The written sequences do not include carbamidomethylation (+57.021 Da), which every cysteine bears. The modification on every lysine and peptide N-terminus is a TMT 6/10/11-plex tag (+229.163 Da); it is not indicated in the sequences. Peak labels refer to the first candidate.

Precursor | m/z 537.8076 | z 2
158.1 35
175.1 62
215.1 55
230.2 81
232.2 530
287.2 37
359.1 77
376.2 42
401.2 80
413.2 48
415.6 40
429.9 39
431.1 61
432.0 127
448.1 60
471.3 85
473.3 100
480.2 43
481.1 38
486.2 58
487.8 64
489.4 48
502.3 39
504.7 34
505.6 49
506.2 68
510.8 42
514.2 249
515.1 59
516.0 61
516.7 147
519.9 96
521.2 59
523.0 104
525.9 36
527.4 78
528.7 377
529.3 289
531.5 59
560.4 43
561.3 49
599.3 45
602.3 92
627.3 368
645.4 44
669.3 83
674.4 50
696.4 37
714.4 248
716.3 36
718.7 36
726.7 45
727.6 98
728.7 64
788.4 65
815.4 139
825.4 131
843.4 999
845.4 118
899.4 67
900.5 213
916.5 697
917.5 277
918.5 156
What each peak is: {"b6": 843.4, "y2": 232.2, "p-H2O++": 528.7, "b4": 627.3, "b3": 514.2, "b5": 714.4, "b7": 900.5, "a6": 815.4, "b6-H2O": 825.4, "b2": 401.2, "y7": 788.4, "y1": 175.1, "y4-NH3": 431.1, "y4": 448.1, "b3 isotope": 515.1, "a3": 486.2, "y2-NH3": 215.1, "y6": 674.4, "y5": 561.3, "a4": 599.3, "b5-H2O": 696.4, "b1": 287.2, "y1-NH3": 158.1}
Peptide: GNLLSEGR 0.99
Elemental formula: C42[13C]4H80N13[15N]O15; Calculated monoisotopic mass: 1073.6032 Da; Precursor mass error: -2.4 ppm; Explained intensity: 51%; Backbone bonds with an ion: 7 of 7; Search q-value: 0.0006; Residues the ladder does not order: none

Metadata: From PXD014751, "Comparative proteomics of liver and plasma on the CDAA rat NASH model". The sample is from Rattus norvegicus. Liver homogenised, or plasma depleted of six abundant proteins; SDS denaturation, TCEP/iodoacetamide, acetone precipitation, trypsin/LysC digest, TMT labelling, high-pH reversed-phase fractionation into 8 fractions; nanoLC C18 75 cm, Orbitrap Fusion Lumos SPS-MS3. Conditions of this sample: strain: Han Wistar (RjHan:WI); time: 12 weeks on diet; diet: CDAA and CSAA animals mixed in one TMT plex. Protein digestion was performed with trypsin. Instrument used: Orbitrap Fusion Lumos. Fragmentation used: CID. Fragments were measured at unit resolution, so match them within 0.5 m/z.